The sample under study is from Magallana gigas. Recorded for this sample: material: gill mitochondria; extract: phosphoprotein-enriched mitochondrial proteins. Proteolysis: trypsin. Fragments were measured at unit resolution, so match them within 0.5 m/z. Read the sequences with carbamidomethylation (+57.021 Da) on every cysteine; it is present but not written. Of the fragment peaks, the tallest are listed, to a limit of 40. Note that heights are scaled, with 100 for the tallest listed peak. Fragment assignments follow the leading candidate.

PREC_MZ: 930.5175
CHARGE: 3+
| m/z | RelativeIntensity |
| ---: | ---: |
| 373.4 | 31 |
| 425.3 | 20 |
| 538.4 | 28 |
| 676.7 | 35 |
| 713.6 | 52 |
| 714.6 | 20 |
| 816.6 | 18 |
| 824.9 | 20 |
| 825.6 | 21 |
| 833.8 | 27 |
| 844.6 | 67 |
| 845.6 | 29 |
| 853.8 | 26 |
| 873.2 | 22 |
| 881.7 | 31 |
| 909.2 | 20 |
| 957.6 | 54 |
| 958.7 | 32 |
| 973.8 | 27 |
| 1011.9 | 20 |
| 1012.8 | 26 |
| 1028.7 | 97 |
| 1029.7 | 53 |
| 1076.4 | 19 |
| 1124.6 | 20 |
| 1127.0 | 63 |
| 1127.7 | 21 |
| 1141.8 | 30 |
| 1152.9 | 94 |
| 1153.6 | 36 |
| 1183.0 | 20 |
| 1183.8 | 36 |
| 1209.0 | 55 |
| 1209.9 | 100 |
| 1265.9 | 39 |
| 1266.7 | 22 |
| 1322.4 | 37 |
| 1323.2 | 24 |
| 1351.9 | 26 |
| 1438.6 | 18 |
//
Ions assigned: 373.4 y3+ +LLK, 713.6 y6+ +NIL, 844.6 y7+ +M, 957.6 y8+ +I, 1028.7 y9+ +A, 1141.8 y10+ +L, 1351.9 y12+ +PL, 676.7 y12++, 833.8 y15++ +GPC, 1076.4 y19++, 1127.0 y20++ +T, 1183.0 y21++ +I, 425.3 b4+, 538.4 b5+ +I, 1124.6 b10+, 1438.6 b13+ +GPC, 824.9 b15++ +PL, 881.7 b16++ +L, 973.8 b18++ +AI, 1152.9 b21++ +MNI, 1209.0 b22++ +L, 1265.9 b23++ +L, 1322.4 b24++ +L, 714.6 y6+ M+1, 845.6 y7+ M+1, 958.7 y8+ M+1, 1029.7 y9+ M+1
What it could be:
* DVPIITQNENGPCPLLAIMNILLLK: 99%
Intensity explained: 73%
Order not fixed by the main ion series: D1-I4, Q7-N10, G11-C13, P14-L15, N20-I21